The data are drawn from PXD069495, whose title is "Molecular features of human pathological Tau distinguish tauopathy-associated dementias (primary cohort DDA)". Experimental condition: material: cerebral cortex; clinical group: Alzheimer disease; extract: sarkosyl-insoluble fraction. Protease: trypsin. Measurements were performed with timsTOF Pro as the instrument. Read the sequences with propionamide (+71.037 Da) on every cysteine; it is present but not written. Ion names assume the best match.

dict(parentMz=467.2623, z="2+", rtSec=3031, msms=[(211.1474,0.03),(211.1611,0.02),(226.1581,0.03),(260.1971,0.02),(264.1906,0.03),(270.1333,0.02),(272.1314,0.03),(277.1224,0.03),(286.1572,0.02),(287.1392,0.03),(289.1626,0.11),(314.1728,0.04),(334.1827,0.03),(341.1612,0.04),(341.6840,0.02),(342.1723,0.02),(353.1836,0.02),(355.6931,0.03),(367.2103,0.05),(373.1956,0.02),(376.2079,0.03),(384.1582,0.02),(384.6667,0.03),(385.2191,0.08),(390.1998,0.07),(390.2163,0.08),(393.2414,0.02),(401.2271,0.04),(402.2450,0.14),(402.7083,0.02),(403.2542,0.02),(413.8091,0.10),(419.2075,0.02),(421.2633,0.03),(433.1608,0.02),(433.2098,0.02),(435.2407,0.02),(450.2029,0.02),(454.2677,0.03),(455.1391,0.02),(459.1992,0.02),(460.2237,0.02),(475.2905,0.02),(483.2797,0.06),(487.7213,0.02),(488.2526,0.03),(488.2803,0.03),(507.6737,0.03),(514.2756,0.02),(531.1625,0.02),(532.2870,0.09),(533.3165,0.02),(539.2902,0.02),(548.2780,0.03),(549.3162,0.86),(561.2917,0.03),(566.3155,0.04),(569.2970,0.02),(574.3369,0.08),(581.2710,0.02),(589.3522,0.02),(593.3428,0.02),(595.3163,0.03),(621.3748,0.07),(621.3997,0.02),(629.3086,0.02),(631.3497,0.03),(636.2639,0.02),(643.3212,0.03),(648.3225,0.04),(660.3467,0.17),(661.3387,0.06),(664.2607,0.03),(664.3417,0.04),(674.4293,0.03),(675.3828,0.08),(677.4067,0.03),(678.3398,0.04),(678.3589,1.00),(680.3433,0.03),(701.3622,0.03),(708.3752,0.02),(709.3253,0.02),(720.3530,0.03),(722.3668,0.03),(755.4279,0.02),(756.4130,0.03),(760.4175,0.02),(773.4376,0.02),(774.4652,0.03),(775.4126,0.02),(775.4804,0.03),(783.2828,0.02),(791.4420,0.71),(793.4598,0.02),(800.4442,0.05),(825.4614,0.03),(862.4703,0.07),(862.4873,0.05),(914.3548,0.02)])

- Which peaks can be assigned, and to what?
  y2 +NR 289.16 | y3 +L 402.25 | y4 +F 549.32 | y5 +E 678.36 | y6 +L 791.44 | y3-NH3 385.22 | y5-H2O 660.35 | y5-NH3 661.34 | y6-H2O 773.44 | internal ALE 314.17

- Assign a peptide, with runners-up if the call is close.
  AALEFLNR
How sure: confident, 99%
Alternatives: -